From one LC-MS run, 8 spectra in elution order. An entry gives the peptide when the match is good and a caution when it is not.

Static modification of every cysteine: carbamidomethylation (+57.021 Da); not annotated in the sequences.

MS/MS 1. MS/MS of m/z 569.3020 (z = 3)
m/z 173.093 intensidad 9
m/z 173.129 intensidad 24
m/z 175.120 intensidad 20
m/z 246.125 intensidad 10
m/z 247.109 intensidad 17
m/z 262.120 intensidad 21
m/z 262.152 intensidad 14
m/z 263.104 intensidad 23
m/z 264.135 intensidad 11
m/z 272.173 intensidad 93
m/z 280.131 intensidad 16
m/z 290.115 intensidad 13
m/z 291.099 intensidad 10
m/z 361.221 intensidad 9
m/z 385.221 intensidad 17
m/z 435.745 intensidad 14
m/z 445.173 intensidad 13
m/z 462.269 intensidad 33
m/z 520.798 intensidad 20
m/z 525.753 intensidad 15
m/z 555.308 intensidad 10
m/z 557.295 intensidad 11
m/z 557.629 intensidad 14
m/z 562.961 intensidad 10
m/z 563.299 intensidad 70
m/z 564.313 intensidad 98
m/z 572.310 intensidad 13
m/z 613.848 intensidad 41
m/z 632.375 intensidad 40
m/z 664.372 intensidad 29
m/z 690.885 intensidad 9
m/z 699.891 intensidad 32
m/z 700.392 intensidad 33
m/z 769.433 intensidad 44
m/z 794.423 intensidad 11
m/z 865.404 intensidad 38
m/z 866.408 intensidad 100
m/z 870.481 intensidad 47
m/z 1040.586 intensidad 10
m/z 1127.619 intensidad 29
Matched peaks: 563.299 -> parent-18^3, 462.269 -> y4, 175.120 -> y1, 262.152 -> y2, 572.310 -> y9^2, 264.135 -> a2, 361.221 -> y3
Possible peptides:
#1 QYATVSK(+100.02)THKTVSR [20%]
#2 QYATVSKTHK(+100.02)TVSR [15%]
#3 something unlisted [65%]
The doubt is over which residue is modified.

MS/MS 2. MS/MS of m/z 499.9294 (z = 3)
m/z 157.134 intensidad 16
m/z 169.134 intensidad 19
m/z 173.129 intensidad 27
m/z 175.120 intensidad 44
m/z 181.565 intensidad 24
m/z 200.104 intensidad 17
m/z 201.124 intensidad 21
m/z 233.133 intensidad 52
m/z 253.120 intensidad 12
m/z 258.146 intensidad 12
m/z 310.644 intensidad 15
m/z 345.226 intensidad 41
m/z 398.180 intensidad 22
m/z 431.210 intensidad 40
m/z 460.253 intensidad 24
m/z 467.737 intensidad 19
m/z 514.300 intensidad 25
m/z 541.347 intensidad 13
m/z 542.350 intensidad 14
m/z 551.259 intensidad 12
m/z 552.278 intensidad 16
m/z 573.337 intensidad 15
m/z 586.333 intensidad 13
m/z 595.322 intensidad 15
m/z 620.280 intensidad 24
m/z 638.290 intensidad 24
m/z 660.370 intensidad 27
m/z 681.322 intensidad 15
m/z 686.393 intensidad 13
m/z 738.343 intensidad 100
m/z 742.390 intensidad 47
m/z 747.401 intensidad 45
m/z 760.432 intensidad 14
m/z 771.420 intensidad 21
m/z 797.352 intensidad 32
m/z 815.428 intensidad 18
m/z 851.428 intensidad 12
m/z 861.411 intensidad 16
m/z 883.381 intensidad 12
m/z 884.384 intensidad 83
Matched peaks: 747.401 -> y6, 175.120 -> y1, 345.226 -> y2, 660.370 -> y5, 460.253 -> y3, 638.290 -> b5, 620.280 -> b5-18, 310.644 -> b5-18^2, 573.337 -> y4, 551.259 -> b4
Possible peptides:
#1 HENK(+42.01)SLSSIDK(+42.01)R [85%]
#2 something unlisted [15%]
Modifications: acetylation on K4 and acetylation on K11
Mass error: +5.4 ppm
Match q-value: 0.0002
Residues the ladder does not order: H1-K4

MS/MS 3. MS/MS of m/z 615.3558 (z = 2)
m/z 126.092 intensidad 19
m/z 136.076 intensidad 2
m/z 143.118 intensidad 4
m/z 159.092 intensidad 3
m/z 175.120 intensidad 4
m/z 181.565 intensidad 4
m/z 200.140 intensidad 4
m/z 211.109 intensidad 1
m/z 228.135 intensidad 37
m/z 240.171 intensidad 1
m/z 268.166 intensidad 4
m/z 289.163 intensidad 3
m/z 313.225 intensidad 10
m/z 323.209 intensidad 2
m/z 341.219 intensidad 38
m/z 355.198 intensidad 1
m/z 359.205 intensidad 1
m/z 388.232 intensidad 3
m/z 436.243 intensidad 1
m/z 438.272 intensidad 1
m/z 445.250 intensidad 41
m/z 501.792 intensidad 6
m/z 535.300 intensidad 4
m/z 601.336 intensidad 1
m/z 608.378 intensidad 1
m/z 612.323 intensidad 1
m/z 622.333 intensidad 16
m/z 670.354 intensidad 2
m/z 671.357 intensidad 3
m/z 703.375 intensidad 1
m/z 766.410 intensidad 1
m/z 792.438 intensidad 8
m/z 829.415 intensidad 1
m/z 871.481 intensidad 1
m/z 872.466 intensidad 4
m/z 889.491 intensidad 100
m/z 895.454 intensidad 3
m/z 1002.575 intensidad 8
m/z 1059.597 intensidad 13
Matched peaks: 889.491 -> y7, 445.250 -> y7^2, 341.219 -> b3, 228.135 -> b2, 126.092 -> imm K(ac)-17, 622.333 -> y5, 1059.597 -> y9, 313.225 -> a3, 792.438 -> y6, 1002.575 -> y8, 501.792 -> y8^2, 268.166 -> int(PK(+42.01)), 200.140 -> a2, 535.300 -> y4, 143.118 -> a1, 175.120 -> y1, 872.466 -> y7-17, 289.163 -> y2, 388.232 -> y3, 323.209 -> b3-18, 871.481 -> y7-18, 240.171 -> int(PK(+42.01)-28), 355.198 -> int(PK(+42.01)S), 608.378 -> b5, 436.243 -> y7-18^2, 601.336 -> int(PK(+42.01)SFV), 438.272 -> b4, 211.109 -> b2-17
Possible peptides:
#1 K(+42.01)GLPK(+42.01)SFVNR [90%]
Modifications: acetylation on K1 and acetylation on K5
Mass error: +3.4 ppm
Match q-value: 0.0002
Residues the ladder does not order: none

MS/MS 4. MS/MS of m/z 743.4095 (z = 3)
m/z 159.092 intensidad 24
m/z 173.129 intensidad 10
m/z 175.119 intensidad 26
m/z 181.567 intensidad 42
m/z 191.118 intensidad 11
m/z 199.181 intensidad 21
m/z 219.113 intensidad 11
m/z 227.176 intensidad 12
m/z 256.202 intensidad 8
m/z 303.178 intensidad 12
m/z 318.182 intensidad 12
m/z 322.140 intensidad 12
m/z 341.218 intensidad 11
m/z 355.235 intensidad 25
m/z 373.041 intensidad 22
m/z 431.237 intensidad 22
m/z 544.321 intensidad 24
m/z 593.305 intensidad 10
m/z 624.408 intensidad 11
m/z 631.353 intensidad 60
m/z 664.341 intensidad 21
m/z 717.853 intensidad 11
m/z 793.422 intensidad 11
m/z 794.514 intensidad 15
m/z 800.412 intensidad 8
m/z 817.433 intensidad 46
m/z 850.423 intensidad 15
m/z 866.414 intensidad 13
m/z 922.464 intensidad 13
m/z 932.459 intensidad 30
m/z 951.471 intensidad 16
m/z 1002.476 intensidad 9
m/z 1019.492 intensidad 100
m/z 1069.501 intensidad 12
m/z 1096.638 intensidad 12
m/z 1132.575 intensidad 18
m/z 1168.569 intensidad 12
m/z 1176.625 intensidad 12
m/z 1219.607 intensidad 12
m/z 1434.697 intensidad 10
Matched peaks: 1019.492 -> y8, 631.353 -> y5, 817.433 -> y6, 932.459 -> y7, 175.119 -> y1, 355.235 -> b3, 544.321 -> y4, 159.092 -> imm W, 431.237 -> y3, 199.181 -> a2, 1132.575 -> y9, 794.514 -> b6, 1219.607 -> y10, 303.178 -> y2, 227.176 -> b2, 1096.638 -> b9, 624.408 -> b5, 717.853 -> y12^2, 341.218 -> int(K(+42.01)K(+42.01)), 1434.697 -> y12, 800.412 -> y6-17
Possible peptides:
#1 ILQVK(+42.01)K(+42.01)TNSLSDWSIQQR [90%]
Modifications: acetylation on K5 and acetylation on K6
Mass error: +4.7 ppm
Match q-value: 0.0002
Residues the ladder does not order: V4-K5, T7-N8

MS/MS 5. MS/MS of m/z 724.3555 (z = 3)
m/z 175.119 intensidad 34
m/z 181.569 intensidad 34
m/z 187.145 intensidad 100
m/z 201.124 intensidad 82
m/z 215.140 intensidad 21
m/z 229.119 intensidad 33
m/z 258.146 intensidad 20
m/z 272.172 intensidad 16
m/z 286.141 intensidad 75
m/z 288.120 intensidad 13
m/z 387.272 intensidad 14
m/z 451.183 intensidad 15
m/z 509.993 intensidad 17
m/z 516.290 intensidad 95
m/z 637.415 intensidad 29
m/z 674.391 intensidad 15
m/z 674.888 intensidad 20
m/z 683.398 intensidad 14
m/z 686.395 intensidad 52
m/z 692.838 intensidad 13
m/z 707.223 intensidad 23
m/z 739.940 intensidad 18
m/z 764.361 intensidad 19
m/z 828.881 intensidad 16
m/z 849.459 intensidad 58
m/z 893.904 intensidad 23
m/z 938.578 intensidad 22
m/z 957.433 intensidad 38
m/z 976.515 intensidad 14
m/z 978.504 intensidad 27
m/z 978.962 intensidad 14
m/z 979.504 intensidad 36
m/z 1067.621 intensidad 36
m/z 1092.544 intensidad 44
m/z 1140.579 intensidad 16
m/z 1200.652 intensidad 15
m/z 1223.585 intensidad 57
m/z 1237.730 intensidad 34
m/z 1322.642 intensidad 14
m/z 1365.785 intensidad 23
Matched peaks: 516.290 -> y4, 201.124 -> a2, 286.141 -> b3, 849.459 -> y6, 1223.585 -> y9, 686.395 -> y5, 1092.544 -> y8, 175.119 -> y1, 229.119 -> b2, 978.504 -> y7, 258.146 -> a3, 451.183 -> int(YTDA), 1322.642 -> y10, 288.120 -> int(TDA)
Possible peptides:
#1 DLGIYTDAVMNEYK(+42.01)GK(+42.01)NR [90%]
Modifications: acetylation on K14 and acetylation on K16
Mass error: +3.8 ppm
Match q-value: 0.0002
Residues the ladder does not order: D1-L2, I4-A8, G15-N17

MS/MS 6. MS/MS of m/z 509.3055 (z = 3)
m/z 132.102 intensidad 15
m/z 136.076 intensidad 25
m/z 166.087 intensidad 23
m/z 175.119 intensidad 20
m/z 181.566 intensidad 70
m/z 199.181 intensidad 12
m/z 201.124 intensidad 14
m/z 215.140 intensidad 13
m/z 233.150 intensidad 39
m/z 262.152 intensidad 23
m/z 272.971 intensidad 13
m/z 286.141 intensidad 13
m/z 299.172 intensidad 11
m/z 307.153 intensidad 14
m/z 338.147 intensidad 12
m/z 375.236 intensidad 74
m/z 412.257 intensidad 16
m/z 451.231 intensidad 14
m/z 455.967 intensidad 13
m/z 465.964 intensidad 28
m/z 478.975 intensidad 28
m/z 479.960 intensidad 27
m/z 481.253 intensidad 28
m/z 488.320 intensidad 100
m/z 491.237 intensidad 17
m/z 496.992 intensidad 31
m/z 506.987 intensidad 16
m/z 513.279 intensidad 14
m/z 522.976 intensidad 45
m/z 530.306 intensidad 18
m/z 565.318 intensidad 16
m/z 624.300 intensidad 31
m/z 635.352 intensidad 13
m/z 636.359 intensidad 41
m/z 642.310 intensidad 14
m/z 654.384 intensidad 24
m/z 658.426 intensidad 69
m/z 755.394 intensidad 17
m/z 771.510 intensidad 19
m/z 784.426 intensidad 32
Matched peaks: 488.320 -> y4, 375.236 -> y3, 658.426 -> y5, 624.300 -> b5-18, 262.152 -> y2, 175.119 -> y1, 771.510 -> y6, 755.394 -> b6, 201.124 -> a2, 642.310 -> b5
Possible peptides:
#1 EVQK(+42.01)DLLK(+42.01)IISR [75%]
#2 something unlisted [25%]

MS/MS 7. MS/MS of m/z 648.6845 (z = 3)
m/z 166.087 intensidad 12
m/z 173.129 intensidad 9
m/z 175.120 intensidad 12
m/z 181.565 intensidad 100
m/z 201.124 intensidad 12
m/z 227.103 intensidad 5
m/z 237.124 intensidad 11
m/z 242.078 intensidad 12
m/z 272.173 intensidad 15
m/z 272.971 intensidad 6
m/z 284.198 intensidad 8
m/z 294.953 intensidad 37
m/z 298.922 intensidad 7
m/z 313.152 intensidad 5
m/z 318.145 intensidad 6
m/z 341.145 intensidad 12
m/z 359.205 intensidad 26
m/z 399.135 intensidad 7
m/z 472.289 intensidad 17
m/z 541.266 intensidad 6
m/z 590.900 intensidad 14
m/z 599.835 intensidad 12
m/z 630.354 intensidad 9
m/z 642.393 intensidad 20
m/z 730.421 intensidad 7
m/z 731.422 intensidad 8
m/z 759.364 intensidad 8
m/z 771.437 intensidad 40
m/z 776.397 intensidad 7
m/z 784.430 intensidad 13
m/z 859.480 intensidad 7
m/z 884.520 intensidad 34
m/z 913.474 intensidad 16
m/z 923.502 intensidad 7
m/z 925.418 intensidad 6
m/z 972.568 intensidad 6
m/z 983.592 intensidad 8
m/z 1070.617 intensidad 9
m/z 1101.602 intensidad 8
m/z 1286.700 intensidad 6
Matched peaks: 771.437 -> y6, 884.520 -> y7, 359.205 -> y3, 642.393 -> y5, 472.289 -> y4, 272.173 -> y2, 175.120 -> y1, 341.145 -> b4-18, 242.078 -> b3-18, 1070.617 -> y9, 983.592 -> y8, 1286.700 -> y11
Possible peptides:
#1 N(+0.98)GSVVSIDTSVLEK(+42.01)LSPR [90%]
Modifications: deamidation on N1 and acetylation on K14
Mass error: +5.4 ppm
Residues the ladder does not order: N1-I7, D8-T9

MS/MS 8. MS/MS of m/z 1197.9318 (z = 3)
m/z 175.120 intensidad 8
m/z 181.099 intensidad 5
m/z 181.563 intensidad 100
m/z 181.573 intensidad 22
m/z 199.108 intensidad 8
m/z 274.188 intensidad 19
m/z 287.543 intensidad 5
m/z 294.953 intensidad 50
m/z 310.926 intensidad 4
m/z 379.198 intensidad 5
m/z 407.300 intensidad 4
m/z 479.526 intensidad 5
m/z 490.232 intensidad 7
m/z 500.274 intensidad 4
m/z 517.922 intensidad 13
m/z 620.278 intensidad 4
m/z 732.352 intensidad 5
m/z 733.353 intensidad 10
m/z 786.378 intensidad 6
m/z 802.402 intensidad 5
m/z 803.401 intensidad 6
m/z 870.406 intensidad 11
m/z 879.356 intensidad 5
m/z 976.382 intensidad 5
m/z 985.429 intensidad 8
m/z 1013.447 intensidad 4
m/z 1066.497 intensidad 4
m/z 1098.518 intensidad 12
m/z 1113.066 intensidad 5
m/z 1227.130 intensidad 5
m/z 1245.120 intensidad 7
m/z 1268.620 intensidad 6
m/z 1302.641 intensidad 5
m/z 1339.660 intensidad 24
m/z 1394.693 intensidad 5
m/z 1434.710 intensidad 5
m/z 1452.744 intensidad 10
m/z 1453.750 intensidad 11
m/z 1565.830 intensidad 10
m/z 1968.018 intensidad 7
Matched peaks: 1339.660 -> y11, 274.188 -> y2, 1098.518 -> y9, 1453.750 -> y12 isotope, 870.406 -> y7, 1565.830 -> y13, 733.353 -> y6, 1452.744 -> y12, 985.429 -> y8, 175.120 -> y1, 490.232 -> int(PTYQ), 1968.018 -> y17, 1245.120 -> y22^2, 1268.620 -> y10, 803.401 -> b7, 786.378 -> b7-17, 1302.641 -> y23^2, 1113.066 -> y20^2, 1394.693 -> y25^2, 1434.710 -> y12-18
Possible peptides:
#1 LAPTYQELADTYAN(+0.98)ATSDVLIAK(+42.01)LDHTENDVR at M+1 [90%]
Modifications: deamidation on N14 and acetylation on K23
Residues the ladder does not order: L1-E7, L8-A9, T11-Y12, A13-A15, T16-V19, T27-D30

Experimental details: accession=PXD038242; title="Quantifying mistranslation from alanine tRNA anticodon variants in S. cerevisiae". Sample origin: Saccharomyces cerevisiae. Conditions of this sample: material: cells; medium: medium lacking leucine and uracil. Digest: trypsin. Acquired on Orbitrap Eclipse with HCD.